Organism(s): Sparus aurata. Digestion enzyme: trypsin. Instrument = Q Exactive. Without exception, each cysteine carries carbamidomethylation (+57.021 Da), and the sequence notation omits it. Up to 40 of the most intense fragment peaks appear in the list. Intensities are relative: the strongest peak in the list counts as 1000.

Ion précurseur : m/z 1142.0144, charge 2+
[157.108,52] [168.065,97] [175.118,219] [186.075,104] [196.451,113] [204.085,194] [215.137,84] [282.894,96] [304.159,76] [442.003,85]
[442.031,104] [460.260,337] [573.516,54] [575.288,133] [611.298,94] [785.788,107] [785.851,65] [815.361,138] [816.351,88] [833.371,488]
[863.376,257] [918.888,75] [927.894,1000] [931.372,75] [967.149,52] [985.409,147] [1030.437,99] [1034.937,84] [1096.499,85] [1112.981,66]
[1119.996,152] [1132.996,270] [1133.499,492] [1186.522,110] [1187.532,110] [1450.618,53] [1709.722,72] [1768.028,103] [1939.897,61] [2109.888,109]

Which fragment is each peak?
* 175.12 = y1
* 304.16 = y2
* 460.26 = y3
* 575.29 = y4
* 833.37 = y6
* 863.38 = y14++
* 927.89 = y15++
* 985.41 = y16++
* 1034.94 = y17++
* 215.14 = b2
* 157.11 = y1-H2O
* 815.36 = y6-H2O
* 816.35 = y6-NH3
* 931.37 = y7-NH3
* 1030.44 = y8-NH3
* 1186.52 = y10-NH3
* 918.89 = y15-H2O++
* 611.30 = b6-H2O
* 1133.00 = parent-H2O++
* 1133.50 = parent-NH3++
* 1187.53 = y10-NH3 iso1

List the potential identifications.
LTVDEACYQGVVDEEDRER
How sure: almost certain, 99%
Other contenders: -